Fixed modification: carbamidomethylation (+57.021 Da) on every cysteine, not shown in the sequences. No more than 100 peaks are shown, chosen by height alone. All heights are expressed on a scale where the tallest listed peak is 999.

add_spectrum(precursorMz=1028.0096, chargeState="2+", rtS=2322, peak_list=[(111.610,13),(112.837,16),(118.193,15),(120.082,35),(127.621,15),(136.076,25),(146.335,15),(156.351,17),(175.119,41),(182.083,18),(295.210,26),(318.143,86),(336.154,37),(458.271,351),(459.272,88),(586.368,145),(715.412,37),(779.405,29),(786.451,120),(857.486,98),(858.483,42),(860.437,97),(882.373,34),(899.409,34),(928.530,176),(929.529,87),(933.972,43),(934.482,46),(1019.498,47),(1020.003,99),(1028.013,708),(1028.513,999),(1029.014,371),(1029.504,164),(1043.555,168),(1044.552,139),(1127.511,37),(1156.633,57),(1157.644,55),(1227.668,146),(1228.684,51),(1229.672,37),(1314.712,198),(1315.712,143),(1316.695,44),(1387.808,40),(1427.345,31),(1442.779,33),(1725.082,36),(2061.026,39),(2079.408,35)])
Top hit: TSFYNQSAIDAAAEKPSVR
How sure: secure, 99%
Other candidates: none close
Elemental formula: C89H139N25O31; Calculated monoisotopic mass: 2054.0069 Da; Error: -1.1 ppm; Protein: Branched-chain alpha-ketoacid dehydrogenase kinase (BCKDK, O14874); Organism: Homo sapiens; Precursor neutral mass: 2054.005 Da; Stretches of unproven order: T1-S2, Y4-N5, P16-V18
Ion assignments:
m/z 175.119: y1
m/z 458.271: y4
m/z 586.368: y5
m/z 715.412: y6
m/z 786.451: y7
m/z 857.486: y8
m/z 928.530: y9
m/z 1043.555: y10
m/z 1156.633: y11
m/z 1227.668: y12
m/z 1314.712: y13
m/z 1442.779: y14
m/z 860.437: y16++
m/z 933.972: y17++
m/z 336.154: b3
m/z 899.409: b8
m/z 1127.511: b10
m/z 318.143: b3-H2O
m/z 882.373: b8-NH3
m/z 1019.498: parent-NH3++
m/z 1028.013: parent++
m/z 120.082: imm. F
m/z 136.076: imm. Y
m/z 459.272: y4 13C
m/z 858.483: y8 13C
m/z 929.529: y9 13C
m/z 934.482: y17++ 13C
m/z 1020.003: parent-NH3++ 13C
m/z 1028.513: parent++ 13C
m/z 1029.014: parent++ 13C2
m/z 1044.552: y10 13C
m/z 1157.644: y11 13C
m/z 1315.712: y13 13C

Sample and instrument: The sample under study is from Homo sapiens. Fragmentation: HCD.